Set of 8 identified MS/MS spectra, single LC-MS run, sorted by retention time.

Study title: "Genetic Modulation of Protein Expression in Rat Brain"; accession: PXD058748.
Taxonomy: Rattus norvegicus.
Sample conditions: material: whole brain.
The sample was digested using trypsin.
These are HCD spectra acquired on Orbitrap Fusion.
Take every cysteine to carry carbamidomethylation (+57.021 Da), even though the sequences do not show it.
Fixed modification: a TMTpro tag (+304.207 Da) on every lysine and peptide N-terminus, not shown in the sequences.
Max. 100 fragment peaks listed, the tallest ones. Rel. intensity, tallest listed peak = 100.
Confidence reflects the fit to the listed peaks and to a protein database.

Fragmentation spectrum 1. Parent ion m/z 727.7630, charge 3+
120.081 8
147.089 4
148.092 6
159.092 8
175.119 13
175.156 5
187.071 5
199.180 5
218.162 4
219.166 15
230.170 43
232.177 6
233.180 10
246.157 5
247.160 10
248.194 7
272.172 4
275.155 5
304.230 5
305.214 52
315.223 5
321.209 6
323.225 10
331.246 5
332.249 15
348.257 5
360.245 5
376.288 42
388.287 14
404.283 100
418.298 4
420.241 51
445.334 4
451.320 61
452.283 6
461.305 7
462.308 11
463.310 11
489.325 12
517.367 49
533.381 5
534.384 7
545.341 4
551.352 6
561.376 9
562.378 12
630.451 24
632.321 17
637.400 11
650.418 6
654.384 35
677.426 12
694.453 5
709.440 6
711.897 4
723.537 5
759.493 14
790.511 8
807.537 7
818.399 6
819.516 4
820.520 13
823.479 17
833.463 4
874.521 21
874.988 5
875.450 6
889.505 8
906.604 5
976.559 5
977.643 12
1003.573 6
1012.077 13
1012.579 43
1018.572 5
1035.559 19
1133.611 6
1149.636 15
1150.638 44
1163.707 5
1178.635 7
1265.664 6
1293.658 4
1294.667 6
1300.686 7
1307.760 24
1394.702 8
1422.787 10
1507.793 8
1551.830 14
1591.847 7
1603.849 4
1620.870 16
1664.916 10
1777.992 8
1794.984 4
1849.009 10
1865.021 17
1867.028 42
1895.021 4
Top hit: VLIEDGSGEAVLSRK [confident]
Error: +0.5 ppm
Source protein: Complement C3 (C3, P01026)
Organism: Rattus norvegicus
Fragment annotation:
404.283 → b1
451.320 → y1
305.214 → cleaved tag
517.367 → b2
376.288 → a1
654.384 → y10++
630.451 → b3
1307.760 → y10
874.521 → b5
1551.830 → y12
759.493 → b4
677.426 → y3-NH3
977.643 → y6
489.325 → y6++
1422.787 → y11
1664.916 → y13
889.505 → y14++
1777.992 → y14
790.511 → y4-NH3
807.537 → y4
1163.707 → y8
906.604 → y5
1018.572 → b7
694.453 → y3
711.897 → y11++

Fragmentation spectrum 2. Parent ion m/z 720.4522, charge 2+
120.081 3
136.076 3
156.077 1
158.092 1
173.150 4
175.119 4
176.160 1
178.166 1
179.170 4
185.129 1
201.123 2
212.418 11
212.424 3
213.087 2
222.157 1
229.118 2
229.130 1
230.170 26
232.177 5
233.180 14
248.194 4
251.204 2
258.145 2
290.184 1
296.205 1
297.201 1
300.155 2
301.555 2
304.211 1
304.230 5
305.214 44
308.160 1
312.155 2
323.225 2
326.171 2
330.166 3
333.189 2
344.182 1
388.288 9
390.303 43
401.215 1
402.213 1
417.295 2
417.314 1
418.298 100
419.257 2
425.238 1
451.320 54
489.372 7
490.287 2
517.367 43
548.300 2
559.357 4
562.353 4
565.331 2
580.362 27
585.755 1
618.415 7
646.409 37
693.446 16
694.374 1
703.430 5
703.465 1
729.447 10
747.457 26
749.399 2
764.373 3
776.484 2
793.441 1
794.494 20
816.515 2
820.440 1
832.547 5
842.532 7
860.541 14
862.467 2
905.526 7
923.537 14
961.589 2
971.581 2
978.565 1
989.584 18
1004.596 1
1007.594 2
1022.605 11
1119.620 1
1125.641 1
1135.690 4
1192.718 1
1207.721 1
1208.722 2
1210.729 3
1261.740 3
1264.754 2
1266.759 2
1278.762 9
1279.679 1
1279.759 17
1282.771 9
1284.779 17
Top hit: LVETLEK [confident]
Error: +0.4 ppm
Fragment annotation:
418.298 → b1
451.320 → y1
305.214 → cleaved tag
390.303 → a1
517.367 → b2
646.409 → b3
580.362 → y2
747.457 → b4
794.494 → y4
989.584 → b6
693.446 → y3
860.541 → b5
923.537 → y5
1022.605 → y6
729.447 → b4-H2O
842.532 → b5-H2O
489.372 → a2
618.415 → a3
905.526 → y5-H2O
832.547 → a5
562.353 → y2-H2O
330.166 → VET internal
312.155 → VET-H2O internal
971.581 → b6-H2O
229.118 → VE internal
776.484 → y4-H2O
326.171 → ETL-H2O internal
961.589 → a6
201.123 → VE-CO internal
1004.596 → y6-H2O
344.182 → ETL internal

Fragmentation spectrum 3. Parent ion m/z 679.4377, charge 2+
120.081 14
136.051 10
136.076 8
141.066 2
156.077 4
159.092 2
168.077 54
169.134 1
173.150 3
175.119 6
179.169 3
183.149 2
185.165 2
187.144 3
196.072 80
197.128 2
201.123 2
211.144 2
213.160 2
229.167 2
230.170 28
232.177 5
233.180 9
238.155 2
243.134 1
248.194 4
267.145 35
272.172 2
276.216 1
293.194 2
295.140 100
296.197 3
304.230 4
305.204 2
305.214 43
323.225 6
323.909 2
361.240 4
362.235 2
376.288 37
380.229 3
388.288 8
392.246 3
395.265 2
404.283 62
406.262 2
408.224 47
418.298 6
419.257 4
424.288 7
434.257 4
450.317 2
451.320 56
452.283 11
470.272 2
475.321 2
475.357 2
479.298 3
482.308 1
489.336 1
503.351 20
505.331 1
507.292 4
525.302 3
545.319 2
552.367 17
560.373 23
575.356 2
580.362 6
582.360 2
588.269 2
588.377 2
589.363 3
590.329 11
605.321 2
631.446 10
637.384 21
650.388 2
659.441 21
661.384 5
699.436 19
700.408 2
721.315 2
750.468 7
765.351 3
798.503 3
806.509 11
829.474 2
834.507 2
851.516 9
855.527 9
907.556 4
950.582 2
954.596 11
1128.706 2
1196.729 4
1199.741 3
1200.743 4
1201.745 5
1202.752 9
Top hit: VVGVFTK [confident]
Error: -1.3 ppm
Fragment annotation:
404.283 → b1
451.320 → y1
305.214 → cleaved tag
376.288 → a1
560.373 → b3
659.441 → b4
503.351 → b2
699.436 → y3
552.367 → y2
120.081 → imm(F)
806.509 → b5
954.596 → y6
631.446 → a4
855.527 → y5
907.556 → b6
419.257 → y5-H2O++
798.503 → y4
475.357 → a2

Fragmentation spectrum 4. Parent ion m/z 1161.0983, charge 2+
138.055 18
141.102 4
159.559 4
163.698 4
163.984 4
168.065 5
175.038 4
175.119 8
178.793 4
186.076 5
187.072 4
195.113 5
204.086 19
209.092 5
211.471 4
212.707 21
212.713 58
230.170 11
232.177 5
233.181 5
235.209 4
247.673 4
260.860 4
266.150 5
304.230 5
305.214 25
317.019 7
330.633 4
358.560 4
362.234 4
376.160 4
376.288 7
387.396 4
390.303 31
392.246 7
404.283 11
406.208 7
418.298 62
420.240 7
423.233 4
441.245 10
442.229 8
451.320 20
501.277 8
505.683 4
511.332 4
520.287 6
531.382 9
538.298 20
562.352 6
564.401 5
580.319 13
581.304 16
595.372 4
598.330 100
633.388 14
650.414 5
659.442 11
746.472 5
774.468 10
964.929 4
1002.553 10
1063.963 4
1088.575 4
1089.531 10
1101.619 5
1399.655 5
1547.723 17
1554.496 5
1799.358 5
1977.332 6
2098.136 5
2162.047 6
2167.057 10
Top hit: LLQDNNVMFNTEPPAGTR [confident]
Error: +0.6 ppm
Source protein: RBR-type E3 ubiquitin transferase (Rnf31, E9PU29)
Organism: Rattus norvegicus
Fragment annotation:
598.330 → y6
418.298 → b1
390.303 → a1
305.214 → cleaved tag
1547.723 → y14
581.304 → y6-NH3
580.319 → y6-H2O
659.442 → b3
1002.553 → b6
774.468 → b4
1089.531 → y10
531.382 → b2
175.119 → y1
501.277 → y5
746.472 → a4
266.150 → PPA internal
1101.619 → b7

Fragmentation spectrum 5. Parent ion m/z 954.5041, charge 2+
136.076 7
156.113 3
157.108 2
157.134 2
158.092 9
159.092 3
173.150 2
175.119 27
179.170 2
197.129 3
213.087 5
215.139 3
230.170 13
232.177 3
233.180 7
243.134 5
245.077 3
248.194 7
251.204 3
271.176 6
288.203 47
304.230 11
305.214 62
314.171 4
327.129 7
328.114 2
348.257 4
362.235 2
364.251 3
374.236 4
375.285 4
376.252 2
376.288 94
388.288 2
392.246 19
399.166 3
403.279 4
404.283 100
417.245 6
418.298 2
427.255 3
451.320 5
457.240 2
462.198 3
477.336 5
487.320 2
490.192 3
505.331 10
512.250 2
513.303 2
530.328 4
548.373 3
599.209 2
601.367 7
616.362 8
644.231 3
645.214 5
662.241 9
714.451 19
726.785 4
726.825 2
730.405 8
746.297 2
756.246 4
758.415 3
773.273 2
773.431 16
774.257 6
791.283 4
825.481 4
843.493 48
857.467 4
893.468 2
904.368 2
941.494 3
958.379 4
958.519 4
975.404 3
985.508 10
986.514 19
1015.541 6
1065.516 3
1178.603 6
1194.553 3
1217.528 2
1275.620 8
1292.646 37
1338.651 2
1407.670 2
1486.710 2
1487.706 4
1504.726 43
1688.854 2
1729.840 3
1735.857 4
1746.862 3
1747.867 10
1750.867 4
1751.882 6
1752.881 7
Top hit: VPDNYGDEIAIELR [confident]
Error: -1.3 ppm
Source protein: Regulator of nonsense transcripts 1 (Upf1, A0A0U1RS25)
Organism: Rattus norvegicus
Fragment annotation:
404.283 → b1
376.288 → a1
305.214 → cleaved tag
843.493 → y7
288.203 → y2
1504.726 → y13
1292.646 → y11
175.119 → y1
714.451 → y6
158.092 → y1-NH3
662.241 → PDNYGD internal
730.405 → b4
616.362 → b3
1275.620 → y11-NH3
601.367 → y5
136.076 → imm(Y)
327.129 → PDN internal
1015.541 → y9
271.176 → y2-NH3
417.245 → y3
1178.603 → y10
213.087 → PD internal
243.134 → EI internal
1487.706 → y13-NH3
530.328 → y4
825.481 → y7-H2O
314.171 → EIA internal
958.519 → y8
1194.553 → b8
427.255 → EIAI internal
245.077 → DE internal
490.192 → PDNY internal
941.494 → y8-NH3
215.139 → EI-CO internal
1065.516 → b7
1407.670 → y12
893.468 → b5
1486.710 → y13-H2O
513.303 → y4-NH3
157.108 → y1-H2O

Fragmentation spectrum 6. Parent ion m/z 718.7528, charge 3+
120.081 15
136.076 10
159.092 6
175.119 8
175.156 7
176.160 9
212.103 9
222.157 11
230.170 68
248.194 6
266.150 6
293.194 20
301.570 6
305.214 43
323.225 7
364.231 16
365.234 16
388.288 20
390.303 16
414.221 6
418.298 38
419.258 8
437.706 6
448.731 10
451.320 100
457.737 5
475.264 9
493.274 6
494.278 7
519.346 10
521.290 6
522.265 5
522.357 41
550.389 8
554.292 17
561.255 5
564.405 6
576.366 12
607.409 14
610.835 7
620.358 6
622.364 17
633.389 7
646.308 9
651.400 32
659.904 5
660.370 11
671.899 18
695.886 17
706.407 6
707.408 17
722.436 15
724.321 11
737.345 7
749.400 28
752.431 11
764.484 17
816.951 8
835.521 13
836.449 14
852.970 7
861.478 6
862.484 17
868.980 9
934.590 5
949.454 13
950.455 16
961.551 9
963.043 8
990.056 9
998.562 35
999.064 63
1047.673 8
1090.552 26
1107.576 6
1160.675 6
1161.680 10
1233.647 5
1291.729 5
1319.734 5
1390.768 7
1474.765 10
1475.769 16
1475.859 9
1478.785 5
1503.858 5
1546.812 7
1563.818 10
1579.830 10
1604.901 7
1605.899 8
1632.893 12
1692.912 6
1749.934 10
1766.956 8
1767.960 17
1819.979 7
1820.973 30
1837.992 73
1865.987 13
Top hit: LTGMERDLVAIEAK [confident]
Error: -0.4 ppm
Source protein: Spectrin beta chain (Sptbn1, A6JQC5)
Organism: Rattus norvegicus
Fragment annotation:
451.320 → y1
305.214 → cleaved tag
522.357 → y2
418.298 → b1
651.400 → y3
1090.552 → b7-NH3
707.408 → b4
554.292 → b7++
764.484 → y4
695.886 → b10++
390.303 → a1
836.449 → b5
835.521 → y5
1632.893 → b12
576.366 → b3
752.431 → b11++
660.370 → b9++
519.346 → b2
868.980 → y13++
1475.859 → a11
816.951 → b12++
1605.899 → a12 isotope
1047.673 → y7
1390.768 → b10
633.389 → y3-H2O
610.835 → b8++
1604.901 → a12
1107.576 → b7
934.590 → y6
659.904 → y9++
1503.858 → b11
1319.734 → b9
1291.729 → a9

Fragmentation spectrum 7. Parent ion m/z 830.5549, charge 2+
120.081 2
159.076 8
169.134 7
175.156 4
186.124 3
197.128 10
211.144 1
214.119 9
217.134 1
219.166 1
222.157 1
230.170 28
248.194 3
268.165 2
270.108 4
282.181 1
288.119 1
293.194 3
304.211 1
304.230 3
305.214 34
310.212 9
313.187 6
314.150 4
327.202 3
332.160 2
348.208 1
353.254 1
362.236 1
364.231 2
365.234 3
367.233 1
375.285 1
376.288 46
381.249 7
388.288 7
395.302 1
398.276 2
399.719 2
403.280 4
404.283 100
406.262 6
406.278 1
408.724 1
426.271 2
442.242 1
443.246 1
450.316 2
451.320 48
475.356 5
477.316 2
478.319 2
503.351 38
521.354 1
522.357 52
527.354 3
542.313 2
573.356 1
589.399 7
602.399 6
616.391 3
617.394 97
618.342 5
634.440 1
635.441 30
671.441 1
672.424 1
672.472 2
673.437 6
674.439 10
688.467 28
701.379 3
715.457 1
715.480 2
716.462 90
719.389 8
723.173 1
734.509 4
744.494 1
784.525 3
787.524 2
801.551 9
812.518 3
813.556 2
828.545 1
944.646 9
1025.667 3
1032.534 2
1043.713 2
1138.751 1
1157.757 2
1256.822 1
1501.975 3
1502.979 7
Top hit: VVNVIPVIAK [confident]
Error: +0.5 ppm
Fragment annotation:
404.283 → b1
617.394 → b3
716.462 → b4
522.357 → y2
451.320 → y1
376.288 → a1
503.351 → b2
305.214 → cleaved tag
635.441 → y3
688.467 → a4
197.128 → PV internal
214.119 → VN internal
944.646 → y6
310.212 → VIP internal
381.249 → PVIA internal
589.399 → a3
169.134 → PV-CO internal
313.187 → VNV internal
475.356 → a2
734.509 → y4
1025.667 → b7
186.124 → VN-CO internal
327.202 → NVI internal
812.518 → b5-NH3
1157.757 → y8
1043.713 → y7
426.271 → VNVI internal
1138.751 → b8
1256.822 → y9
211.144 → IP internal

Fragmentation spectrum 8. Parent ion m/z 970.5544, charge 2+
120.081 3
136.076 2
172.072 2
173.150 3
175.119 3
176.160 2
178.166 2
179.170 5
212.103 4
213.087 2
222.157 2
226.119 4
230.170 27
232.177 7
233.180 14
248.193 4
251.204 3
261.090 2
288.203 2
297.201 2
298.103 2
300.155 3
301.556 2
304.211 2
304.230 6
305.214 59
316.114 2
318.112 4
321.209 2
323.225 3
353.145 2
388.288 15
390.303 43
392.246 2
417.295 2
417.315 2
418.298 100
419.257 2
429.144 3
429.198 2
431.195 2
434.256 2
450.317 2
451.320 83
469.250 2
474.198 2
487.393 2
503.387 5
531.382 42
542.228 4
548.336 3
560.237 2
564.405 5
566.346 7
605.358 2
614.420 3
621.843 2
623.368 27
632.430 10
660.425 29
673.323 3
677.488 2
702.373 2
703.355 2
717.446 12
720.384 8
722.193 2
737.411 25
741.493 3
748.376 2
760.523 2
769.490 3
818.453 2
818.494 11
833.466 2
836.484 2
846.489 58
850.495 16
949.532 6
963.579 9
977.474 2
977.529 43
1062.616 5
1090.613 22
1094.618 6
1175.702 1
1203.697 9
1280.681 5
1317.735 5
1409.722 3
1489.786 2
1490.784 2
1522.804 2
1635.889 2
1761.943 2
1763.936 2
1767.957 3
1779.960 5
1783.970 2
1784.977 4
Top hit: LLEGEMLLNGDK [confident]
Error: -0.2 ppm
Source protein: Queuosine 5'-phosphate N-glycosylase/hydrolase (Qng1, A6KAK3)
Organism: Rattus norvegicus
Fragment annotation:
418.298 → b1
451.320 → y1
305.214 → cleaved tag
846.489 → b5
390.303 → a1
977.529 → b6
531.382 → b2
660.425 → b3
623.368 → y3
737.411 → y4
1090.613 → b7
850.495 → y5
717.446 → b4
818.494 → a5
632.430 → a3
1203.697 → b8
963.579 → y6
720.384 → y4-NH3
566.346 → y2
949.532 → a6
1094.618 → y7
1317.735 → b9
503.387 → a2
1280.681 → y9
1062.616 → a7
318.112 → GEM internal
548.336 → y2-H2O
300.155 → LEG internal
1409.722 → y10
1490.784 → b11 isotope
1489.786 → b11
316.114 → EGE internal
833.466 → y5-NH3
431.195 → GEML internal
429.198 → LEGE internal
1522.804 → y11
298.103 → EGE-H2O internal
261.090 → EM internal
605.358 → y3-H2O
172.072 → NG internal
1175.702 → a8